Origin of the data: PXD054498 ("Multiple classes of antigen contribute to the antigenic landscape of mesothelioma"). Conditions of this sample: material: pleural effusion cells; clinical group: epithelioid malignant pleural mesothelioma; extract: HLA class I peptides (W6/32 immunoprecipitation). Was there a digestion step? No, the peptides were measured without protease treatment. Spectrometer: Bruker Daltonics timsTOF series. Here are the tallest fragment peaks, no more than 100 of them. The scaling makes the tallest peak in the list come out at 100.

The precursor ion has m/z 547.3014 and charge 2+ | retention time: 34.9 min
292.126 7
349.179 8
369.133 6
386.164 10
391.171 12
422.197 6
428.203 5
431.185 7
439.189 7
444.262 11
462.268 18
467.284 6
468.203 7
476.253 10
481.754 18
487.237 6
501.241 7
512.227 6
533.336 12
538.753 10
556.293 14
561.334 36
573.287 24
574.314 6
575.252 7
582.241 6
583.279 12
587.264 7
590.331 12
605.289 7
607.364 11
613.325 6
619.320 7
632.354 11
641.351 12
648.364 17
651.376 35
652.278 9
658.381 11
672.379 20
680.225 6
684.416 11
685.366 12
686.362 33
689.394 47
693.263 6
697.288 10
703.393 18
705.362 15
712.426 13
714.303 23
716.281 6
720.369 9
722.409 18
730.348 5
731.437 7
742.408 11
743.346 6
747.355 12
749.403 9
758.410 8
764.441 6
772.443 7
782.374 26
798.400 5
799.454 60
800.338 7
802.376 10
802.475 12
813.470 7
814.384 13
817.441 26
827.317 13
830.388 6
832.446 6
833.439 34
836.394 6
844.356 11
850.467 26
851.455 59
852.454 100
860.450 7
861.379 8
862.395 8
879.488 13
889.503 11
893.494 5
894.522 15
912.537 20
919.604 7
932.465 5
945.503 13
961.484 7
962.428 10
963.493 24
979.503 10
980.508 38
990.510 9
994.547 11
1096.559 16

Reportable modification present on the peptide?
No, none.

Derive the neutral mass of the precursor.
Result 1092.588 Da; calc: (m/z − 1.00728) × 2.

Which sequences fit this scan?
IQYGKIVSW
Certainty: high

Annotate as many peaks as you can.
y2: 292.126
y6: 689.394
y7: 852.454
y8: 980.508
b5: 590.331
b7: 802.475
b8: 889.503
y8-NH3: 963.493
y8-H2O 2+: 481.754
int YGK: 349.179
int YGKI: 462.268
Likely interfering peptide: VTEKDLLLY (2+, m/z 547.31): b5 573.287, b6 686.362, y6 764.441, b7 799.454, y7 893.494, b8 912.537, y8 994.547